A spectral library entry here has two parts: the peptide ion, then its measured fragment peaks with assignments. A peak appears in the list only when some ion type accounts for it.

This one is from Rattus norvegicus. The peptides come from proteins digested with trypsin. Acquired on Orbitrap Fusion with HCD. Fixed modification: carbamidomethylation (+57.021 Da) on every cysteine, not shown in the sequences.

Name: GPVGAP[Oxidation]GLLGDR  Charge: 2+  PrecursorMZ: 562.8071
127.09	29	a2
155.08	52	b2
169.13	7	int. PV-CO
171.08	4	int. P[Oxidation]G
175.12	9	y1
197.13	3	int. PV
226.15	11	a3
236.14	3	b3-H2O
254.15	9	b3
283.18	2	a4
311.17	6	b4
347.17	2	y3
354.21	18	a5
364.20	3	b5-H2O
372.20	5	y7^2
382.21	14	b5
460.26	2	y4
534.29	3	y11^2
553.81	2	prec-H2O^2
630.36	5	y6
743.40	100	y7
814.44	14	y8
871.46	79	y9
970.53	22	y10
Reliability: 0.90

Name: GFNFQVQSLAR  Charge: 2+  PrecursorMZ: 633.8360
120.08	58	Imm-F
175.12	22	y1
177.10	63	a2
205.10	39	b2
234.12	19	int. FN-CO
246.16	12	y2
262.12	16	int. FN
319.14	31	b3
390.18	8	int. NFQ
438.22	8	a4
446.27	27	y4
466.21	12	b4
574.33	73	y5
577.25	11	b5-NH3
673.40	100	y6
784.43	14	y7-NH3
801.46	89	y7
948.52	55	y8
1045.54	11	y9-NH3
1062.57	30	y9
Reliability: 0.99

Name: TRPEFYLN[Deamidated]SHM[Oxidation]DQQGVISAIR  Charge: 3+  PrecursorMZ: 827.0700
110.07	16	Imm-H
175.12	14	y1
241.13	12	b2-NH3
258.15	13	b2
446.27	13	y4
559.36	18	y5
614.79	9	b10-H2O^2
623.80	11	b10^2
653.85	10	y12-CH4SO^2
685.85	12	y12^2
715.45	34	y7
729.36	41	y13^2
754.84	20	b12^2
786.87	14	y14^2
794.38	10	b6
805.74	100	prec-CH4SO^3
821.08	16	prec-H2O^3
821.40	36	prec-NH3^3
843.51	16	y8
882.89	10	b14^2
907.46	23	b7
960.94	9	b16^2
971.56	17	y9
1004.48	10	b8-H2O
1022.50	44	b8
1086.58	22	y10
1109.52	20	b9
1111.52	10	y19^2
1169.63	9	y11-CH4SO
1233.61	15	y11
Reliability: 0.99